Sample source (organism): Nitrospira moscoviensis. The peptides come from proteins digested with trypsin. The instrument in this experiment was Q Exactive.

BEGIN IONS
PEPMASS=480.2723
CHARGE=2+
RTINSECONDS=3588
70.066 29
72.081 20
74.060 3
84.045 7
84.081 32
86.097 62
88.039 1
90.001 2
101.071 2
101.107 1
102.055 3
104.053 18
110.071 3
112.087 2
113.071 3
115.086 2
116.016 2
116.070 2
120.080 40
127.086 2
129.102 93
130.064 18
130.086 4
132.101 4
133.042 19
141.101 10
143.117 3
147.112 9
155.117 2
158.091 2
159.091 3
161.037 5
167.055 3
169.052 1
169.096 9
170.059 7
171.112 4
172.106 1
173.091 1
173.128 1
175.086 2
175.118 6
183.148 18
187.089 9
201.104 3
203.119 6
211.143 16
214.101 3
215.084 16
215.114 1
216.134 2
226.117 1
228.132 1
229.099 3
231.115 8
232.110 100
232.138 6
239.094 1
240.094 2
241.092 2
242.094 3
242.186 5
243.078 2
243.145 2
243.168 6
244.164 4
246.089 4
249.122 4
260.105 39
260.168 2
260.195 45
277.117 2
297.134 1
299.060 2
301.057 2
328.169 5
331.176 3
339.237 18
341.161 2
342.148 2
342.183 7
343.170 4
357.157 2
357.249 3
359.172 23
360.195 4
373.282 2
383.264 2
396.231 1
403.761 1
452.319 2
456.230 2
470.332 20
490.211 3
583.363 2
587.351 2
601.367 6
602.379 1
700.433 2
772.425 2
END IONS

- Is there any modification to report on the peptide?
  Yes, it has carbamidomethylation on C1.

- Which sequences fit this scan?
  C(+57.02)VVMPIKI
Certainty: secure, 99%

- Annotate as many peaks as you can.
  232.110 is a2+, 86.097 is imm(L/I), 260.195 is y2+, 260.105 is b2+, 84.081 is imm(K-NH3), 70.066 is imm(P), 359.172 is b3+, 470.332 is y4+, 72.081 is imm(V), 133.042 is a1+, 104.053 is imm(M), 339.237 is int(PIK), 183.148 is int(PI-CO), 211.143 is int(PI), 231.115 is int(VM), 342.183 is int(MPI), 601.367 is y5+, 243.168 is y2-NH3+, 203.119 is int(VM-CO), 242.186 is y2-H2O+, 328.169 is int(VMP), 132.101 is y1+, 331.176 is a3+, 490.211 is b4+, 242.094 is b2-H2O+, 229.099 is int(MP), 201.104 is int(MP-CO), 700.433 is y6+, 341.161 is b3-H2O+, 452.319 is y4-H2O+, 373.282 is y3+, 101.107 is imm(K)